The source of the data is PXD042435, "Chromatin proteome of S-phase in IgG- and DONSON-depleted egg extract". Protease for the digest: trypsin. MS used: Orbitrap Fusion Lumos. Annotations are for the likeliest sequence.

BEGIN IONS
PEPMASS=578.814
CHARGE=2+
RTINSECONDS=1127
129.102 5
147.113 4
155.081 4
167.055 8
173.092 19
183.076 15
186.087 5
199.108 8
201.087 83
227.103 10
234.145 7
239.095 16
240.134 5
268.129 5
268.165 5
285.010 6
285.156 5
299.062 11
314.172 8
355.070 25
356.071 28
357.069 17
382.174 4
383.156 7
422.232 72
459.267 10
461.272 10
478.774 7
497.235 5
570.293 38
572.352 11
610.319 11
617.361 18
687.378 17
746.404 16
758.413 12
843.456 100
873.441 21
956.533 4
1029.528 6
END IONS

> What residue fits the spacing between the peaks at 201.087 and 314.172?
With a residue mass of 113.084, leucine or isoleucine (L/I) matches the gap of 113.085.

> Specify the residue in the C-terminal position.
Lysine (K)

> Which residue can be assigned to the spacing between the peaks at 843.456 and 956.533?
Spacing 113.077 -> leucine or isoleucine (L/I), residue mass 113.084.

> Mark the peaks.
{"y8": 843.456, "b2": 201.087, "y8^2": 422.232, "a2": 173.092, "y6": 617.361, "y7": 746.404, "b2-H2O": 183.076, "int. PEGVNI": 610.319, "int. PE": 227.103, "y4": 461.272, "b3": 314.172, "int. PE-CO": 199.108, "y2": 234.145, "y9^2": 478.774, "int. PEGVN": 497.235, "y1-H2O": 129.102, "y1": 147.113, "y9": 956.533}

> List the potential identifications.
EALPEGVNISK (high, 99%)
Looks chimeric with: QGVDADINGLR [z=2] - b2 186.087, b3 285.156, y4 459.267, y5 572.352, y6 687.378, y7 758.413, y8 873.441, y10 1029.528